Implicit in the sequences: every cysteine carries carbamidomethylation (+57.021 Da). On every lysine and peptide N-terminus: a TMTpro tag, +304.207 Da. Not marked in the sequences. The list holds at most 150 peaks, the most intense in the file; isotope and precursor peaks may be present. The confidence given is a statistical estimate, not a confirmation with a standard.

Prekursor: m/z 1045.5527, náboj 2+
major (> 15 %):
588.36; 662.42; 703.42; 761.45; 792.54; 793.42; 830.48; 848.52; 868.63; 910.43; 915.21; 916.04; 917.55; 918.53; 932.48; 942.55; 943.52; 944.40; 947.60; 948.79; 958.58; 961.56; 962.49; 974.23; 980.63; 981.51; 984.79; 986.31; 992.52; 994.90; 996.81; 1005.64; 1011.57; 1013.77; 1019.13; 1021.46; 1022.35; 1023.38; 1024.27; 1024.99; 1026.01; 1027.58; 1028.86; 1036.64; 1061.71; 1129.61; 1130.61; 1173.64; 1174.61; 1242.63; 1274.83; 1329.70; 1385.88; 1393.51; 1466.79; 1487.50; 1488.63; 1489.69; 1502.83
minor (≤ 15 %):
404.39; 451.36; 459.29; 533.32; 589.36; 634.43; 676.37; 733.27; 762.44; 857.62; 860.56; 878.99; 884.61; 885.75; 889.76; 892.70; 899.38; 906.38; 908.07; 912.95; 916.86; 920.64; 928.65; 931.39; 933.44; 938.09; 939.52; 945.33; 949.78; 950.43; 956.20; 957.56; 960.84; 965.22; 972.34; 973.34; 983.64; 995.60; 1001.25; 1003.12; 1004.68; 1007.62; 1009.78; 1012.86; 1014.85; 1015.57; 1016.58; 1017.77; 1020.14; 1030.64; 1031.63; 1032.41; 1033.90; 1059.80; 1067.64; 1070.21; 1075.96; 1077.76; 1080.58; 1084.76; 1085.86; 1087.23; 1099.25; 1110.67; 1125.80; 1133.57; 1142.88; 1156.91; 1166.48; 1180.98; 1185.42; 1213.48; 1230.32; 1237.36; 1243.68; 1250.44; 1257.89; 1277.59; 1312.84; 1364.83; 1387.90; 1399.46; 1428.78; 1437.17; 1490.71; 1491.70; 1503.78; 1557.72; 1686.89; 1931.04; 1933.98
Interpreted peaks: b1+ at 404.39, y4+ at 459.29, b2+ at 533.32, y5+ at 588.36, y5+ isotope at 589.36, a3+ at 634.43, b3+ at 662.42, y6+ at 703.42, b4+ at 761.45, b4+ isotope at 762.44, b5-H2O+ at 830.48, b5+ at 848.52, y8+ at 917.55, y8+ isotope at 918.53, b6-H2O+ at 943.52, b6-H2O+ isotope at 944.40, b6+ at 961.56, b6+ isotope at 962.49, a7+ at 1030.64, prec-H2O++ at 1036.64, y10+ at 1129.61, y10+ isotope at 1130.61, b8+ at 1173.64, b8+ isotope at 1174.61, y11+ at 1242.63, y11+ isotope at 1243.68, y12+ at 1329.70, b10+ at 1387.90, y13+ at 1428.78, b11+ at 1502.83, b11+ isotope at 1503.78, y15+ at 1686.89
Interpretation: VEEVSLPDTIN(deam)EGQVR - 99%
Molecular formula: C83[13C]7H149N21[15N]2O33 | Mass error: +2.1 ppm | Intensity explained: 32% | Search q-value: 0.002 | Neutral mass: 2089.091 Da

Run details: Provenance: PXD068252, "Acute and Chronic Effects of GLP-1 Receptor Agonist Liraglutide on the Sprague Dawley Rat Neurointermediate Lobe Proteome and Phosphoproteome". Species of origin: Rattus norvegicus. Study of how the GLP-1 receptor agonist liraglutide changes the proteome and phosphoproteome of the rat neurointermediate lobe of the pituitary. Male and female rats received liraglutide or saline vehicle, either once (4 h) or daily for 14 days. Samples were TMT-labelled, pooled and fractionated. Experimental condition: material: neurointermediate lobe of pituitary; strain: Sprague Dawley; fraction: 10. Protease: trypsin. Note that the data were acquired on Orbitrap Fusion Lumos with CID fragmentation. MS2 resolution: low (0.5 m/z tolerance).